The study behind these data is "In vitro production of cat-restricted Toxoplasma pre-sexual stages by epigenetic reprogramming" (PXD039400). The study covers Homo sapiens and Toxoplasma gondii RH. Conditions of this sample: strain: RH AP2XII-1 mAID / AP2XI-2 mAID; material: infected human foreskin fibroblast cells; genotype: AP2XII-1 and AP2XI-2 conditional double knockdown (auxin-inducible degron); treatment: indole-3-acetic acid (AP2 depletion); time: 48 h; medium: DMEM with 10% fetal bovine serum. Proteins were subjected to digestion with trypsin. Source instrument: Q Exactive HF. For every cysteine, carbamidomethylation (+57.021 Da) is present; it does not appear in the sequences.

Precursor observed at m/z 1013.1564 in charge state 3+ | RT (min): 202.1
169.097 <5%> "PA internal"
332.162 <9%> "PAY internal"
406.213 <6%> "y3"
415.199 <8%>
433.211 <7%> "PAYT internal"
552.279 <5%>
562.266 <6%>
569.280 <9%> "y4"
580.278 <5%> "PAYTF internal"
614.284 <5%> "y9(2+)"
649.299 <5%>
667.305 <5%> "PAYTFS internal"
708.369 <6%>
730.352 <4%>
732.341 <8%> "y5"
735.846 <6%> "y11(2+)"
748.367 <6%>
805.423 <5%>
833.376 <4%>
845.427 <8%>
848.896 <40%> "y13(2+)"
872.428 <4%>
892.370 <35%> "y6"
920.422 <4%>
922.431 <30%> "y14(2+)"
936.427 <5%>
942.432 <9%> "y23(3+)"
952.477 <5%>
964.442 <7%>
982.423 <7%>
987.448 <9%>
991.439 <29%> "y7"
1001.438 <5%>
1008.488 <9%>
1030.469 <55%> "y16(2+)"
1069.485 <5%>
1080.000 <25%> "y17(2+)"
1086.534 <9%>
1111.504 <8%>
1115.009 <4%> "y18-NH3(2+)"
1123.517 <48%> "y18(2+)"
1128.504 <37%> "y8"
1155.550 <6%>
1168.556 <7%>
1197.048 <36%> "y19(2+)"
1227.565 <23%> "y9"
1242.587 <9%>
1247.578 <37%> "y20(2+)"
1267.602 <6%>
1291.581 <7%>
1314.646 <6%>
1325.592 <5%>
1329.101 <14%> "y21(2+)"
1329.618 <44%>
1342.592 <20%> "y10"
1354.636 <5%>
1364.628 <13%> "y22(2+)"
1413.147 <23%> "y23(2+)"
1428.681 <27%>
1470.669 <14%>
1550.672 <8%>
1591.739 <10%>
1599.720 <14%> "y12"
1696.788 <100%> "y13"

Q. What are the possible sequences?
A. VLPAYTFSVSEFPEKDVHVCYYCVK, 99%